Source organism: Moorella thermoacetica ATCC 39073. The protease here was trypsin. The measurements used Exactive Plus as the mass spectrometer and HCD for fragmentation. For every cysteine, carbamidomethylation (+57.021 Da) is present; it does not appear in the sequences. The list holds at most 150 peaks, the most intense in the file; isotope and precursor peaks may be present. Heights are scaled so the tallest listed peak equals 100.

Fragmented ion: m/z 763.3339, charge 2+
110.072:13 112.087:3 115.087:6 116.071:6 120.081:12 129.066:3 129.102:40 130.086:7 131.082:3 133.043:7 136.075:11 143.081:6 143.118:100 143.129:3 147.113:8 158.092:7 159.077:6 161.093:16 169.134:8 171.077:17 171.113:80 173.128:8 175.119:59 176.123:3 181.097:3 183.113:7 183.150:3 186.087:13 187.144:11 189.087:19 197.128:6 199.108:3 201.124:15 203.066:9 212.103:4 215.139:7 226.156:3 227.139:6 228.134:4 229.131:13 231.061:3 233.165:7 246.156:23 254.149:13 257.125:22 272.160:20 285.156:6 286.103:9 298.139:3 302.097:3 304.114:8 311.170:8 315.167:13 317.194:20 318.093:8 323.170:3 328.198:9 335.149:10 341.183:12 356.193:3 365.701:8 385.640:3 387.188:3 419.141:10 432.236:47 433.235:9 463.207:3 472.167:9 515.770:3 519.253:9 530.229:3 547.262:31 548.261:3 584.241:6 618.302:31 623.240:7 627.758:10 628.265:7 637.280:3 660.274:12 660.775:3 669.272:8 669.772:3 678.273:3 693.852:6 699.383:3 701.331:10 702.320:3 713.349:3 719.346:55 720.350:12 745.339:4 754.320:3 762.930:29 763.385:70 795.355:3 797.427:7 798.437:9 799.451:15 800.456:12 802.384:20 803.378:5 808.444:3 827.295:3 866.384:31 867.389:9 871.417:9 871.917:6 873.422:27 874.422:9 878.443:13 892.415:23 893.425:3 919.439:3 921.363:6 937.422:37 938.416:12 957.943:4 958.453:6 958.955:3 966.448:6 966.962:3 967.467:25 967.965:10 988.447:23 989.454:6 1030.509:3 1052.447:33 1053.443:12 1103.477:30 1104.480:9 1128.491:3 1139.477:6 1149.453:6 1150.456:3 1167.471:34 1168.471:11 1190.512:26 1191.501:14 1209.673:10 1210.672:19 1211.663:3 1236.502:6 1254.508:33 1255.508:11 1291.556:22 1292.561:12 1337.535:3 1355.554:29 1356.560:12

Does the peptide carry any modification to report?
Yes, modified as follows: oxidation on M8.

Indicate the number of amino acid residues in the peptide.
Its length is 14 residues.

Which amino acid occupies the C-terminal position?
Arginine, i.e. R.

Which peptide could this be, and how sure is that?
AVTSDDAM[Oxidation]TADWAR (99%)

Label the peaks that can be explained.
a2	143.12
b2	171.11
y1	175.12
y6	719.35
y3	432.24
y8	937.42
y10	1167.47
y11	1254.51
y9	1052.45
y4	547.26
y5	618.30
y7	866.38
y10-CH4SO	1103.48
y12	1355.55
y8-CH4SO	873.42
y11-CH4SO	1190.51
y2	246.16
y9-CH4SO	988.45
y12-CH4SO	1291.56
y7-CH4SO	802.38
b3	272.16
int. TS	189.09
int. TS-H2O	171.08
int. TS-CO	161.09
int. VT	201.12
y2-NH3	229.13
b3-H2O	254.15
y12 isotope	1356.56
y8 isotope	938.42
y9 isotope	1053.44
y12-CH4SO isotope	1292.56
b4-H2O	341.18
y6 isotope	720.35
y11 isotope	1255.51
y10 isotope	1168.47
y6-H2O	701.33
y11++	627.76
int. TSDD	419.14
int. TSD-H2O	286.10
y8-CH4SO isotope	874.42
y10-CH4SO isotope	1104.48
y7 isotope	867.39
y3 isotope	433.24
int. SD	203.07
int. TSD	304.11
y12-H2O++	669.27
int. SDD	318.09
int. VT-CO	173.13
y11++ isotope	628.27
y1-NH3	158.09
int. VT-H2O	183.11
y9-CH4SO isotope	989.45
y11-H2O	1236.50
y10++	584.24
y10-H2O	1149.45
precursor-H2O++	754.32
int. DD	231.06
y12-H2O++ isotope	669.77
y6-NH3	702.32
y12++	678.27
immonium R-NH3	112.09
y12-H2O	1337.54
y4 isotope	548.26
y1 isotope	176.12
int. DDA	302.10
y10-H2O isotope	1150.46

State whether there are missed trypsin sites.
Zero missed sites.